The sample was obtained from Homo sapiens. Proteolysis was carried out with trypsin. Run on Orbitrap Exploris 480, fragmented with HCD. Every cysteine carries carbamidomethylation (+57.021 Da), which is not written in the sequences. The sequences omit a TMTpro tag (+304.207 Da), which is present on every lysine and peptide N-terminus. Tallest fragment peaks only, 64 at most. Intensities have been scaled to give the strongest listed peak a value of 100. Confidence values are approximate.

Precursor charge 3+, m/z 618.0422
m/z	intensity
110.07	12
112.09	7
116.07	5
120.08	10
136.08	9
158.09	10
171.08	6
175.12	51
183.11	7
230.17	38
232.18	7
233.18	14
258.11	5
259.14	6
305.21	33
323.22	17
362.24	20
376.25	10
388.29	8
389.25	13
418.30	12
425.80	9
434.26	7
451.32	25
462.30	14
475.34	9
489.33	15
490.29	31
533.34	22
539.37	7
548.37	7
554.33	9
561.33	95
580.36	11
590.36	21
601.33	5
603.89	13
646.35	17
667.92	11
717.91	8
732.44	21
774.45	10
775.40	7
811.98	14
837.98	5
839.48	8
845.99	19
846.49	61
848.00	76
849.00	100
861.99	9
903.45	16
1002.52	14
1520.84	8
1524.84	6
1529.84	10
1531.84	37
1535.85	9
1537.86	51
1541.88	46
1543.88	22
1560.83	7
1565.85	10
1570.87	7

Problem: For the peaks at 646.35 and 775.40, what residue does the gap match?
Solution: It works out to 129.05, which fits glutamate (E) (residue mass 129.04).

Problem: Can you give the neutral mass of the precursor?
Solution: Evaluating 3 × (m/z − 1.00728) gives 1851.105 Da.

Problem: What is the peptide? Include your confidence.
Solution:
1) LKVQEQELTR, high, 99%

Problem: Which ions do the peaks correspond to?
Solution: Imm-R-NH3 at 112.09; y1-NH3 at 158.09; y1 at 175.12; y2-NH3 at 259.14; tag ion at 305.21; y3 at 389.25; b1 at 418.30; b2^2 at 425.80; b3^2 at 475.34; b4^2 at 539.37; b5^2 at 603.89; y5 at 646.35; b6^2 at 667.92; y9^2 at 717.91; b7^2 at 732.44; y6 at 775.40; y7 at 903.45; y8 at 1002.52

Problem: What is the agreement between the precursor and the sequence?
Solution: By calculation the m/z is 618.0431, which means an error of -1.5 ppm.

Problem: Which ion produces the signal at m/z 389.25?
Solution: What appears at m/z 389.25 is y3, namely the last 3 residues (LTR), charge 1+.

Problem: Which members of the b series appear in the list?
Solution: b1, b2, b3, b4, b5, b6 and b7.

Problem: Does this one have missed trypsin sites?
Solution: 1 skipped, after K2.